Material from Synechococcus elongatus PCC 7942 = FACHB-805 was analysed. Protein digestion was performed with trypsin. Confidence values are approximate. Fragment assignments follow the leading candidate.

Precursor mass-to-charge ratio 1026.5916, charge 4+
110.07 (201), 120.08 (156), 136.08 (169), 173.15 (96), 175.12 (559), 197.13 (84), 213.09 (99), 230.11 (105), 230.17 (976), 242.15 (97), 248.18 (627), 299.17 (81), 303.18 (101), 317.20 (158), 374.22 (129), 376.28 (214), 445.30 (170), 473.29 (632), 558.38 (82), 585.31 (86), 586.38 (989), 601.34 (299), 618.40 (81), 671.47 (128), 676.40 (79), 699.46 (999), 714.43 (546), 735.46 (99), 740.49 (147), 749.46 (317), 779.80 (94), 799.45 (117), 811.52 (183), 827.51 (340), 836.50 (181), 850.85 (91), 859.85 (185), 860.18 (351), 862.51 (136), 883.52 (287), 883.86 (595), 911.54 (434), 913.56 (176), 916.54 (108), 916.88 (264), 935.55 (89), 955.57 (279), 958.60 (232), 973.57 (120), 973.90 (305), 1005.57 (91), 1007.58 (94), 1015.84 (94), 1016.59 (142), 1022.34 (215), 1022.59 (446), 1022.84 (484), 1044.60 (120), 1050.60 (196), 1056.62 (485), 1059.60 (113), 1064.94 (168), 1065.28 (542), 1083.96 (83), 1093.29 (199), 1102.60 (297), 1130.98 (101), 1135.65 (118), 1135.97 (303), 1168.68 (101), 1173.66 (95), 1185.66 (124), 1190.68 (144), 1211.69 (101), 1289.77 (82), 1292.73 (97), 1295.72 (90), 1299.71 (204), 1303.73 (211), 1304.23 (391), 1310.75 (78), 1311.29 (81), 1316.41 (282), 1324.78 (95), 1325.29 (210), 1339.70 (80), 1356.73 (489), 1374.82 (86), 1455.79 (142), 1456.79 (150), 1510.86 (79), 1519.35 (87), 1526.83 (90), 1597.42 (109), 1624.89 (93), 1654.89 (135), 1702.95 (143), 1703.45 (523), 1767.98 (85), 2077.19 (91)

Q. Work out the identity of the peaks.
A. y1 175.12; y2 303.18; y5 601.34; y6 714.43; y7 827.51; y8 955.57; y9 1056.62; y10 1185.66; y11 1299.71; y12 1356.73; y13 1455.79; y14 1526.83; y16 1654.89; y17 1767.98; y20 2077.19; y22(2+) 1190.68; y24(2+) 1303.73; y26(2+) 1510.86; y26(3+) 1007.58; y28(3+) 1064.94; y30(2+) 1702.95; y30(3+) 1135.65; b1 317.20; b2 374.22; b3 473.29; b4 586.38; b5 699.46; b7 911.54; b11(2+) 749.46; b13(2+) 862.51; b15(3+) 676.40; b21(3+) 859.85; b22(2+) 1324.78; b22(3+) 883.52; b23(3+) 916.54; b24(3+) 935.55; b25(3+) 973.57; b26(3+) 1016.59; y12-17 1339.70; b15-17(2+) 1005.57; a3 445.30; a4 558.38; a5 671.47; p-17(4+) 1022.34; internal PV 197.13; internal PD 213.09; internal TQ 230.11; internal QI 242.15; internal LQG 299.17; internal PDTAGK[+229.1629] 799.45; imm F 120.08; whole tag 230.17; b21(3+) iso1 860.18; b22(3+) iso1 883.86; b23(3+) iso1 916.88; b25(3+) iso1 973.90; p-17(4+) iso1 1022.59; p-17(4+) iso2 1022.84; y28(3+) iso1 1065.28; y24(2+) iso1 1304.23; b22(2+) iso1 1325.29; y13 iso1 1456.79; y30(2+) iso1 1703.45

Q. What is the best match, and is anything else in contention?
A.
  [+229.1629]-SGVLIPDTAGK[+229.1629]PEFRPVILGAAVGNETQILQGLQR: 98%

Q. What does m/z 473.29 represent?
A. The peak at m/z 473.29 is b3: the first 3 residues (SGV), charge 1+.

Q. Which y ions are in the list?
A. y1, y2, y5, y6, y7, y8, y9, y10, y11, y12, y13, y14, y16, y17, y20, y22, y24, y26, y28 and y30.

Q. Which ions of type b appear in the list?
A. b1, b2, b3, b4, b5, b7, b11, b13, b15, b21, b22, b23, b24, b25 and b26.